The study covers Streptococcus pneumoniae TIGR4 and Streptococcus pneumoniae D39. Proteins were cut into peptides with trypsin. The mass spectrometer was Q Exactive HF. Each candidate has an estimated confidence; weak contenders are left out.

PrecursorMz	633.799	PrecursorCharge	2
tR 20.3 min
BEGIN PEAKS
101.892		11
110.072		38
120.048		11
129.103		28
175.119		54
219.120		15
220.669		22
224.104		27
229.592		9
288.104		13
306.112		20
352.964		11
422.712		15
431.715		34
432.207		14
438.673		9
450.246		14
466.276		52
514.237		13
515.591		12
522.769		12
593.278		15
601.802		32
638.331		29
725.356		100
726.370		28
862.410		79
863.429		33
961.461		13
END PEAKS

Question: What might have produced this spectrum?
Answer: {"ASM(+15.99)VHSGDYKR": "almost certain"}

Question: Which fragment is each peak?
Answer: {"725.356": "y6+", "862.410": "y7+", "175.119": "y1+", "466.276": "y3+", "110.072": "imm. H", "431.715": "y7++", "601.802": "parent-CH4SO++", "638.331": "y5+", "306.112": "b3+", "422.712": "y7-H2O++", "288.104": "b3-H2O+"}

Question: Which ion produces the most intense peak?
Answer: What appears at m/z 725.356 is y6+, namely the last 6 residues (SGDYKR), charge 1+.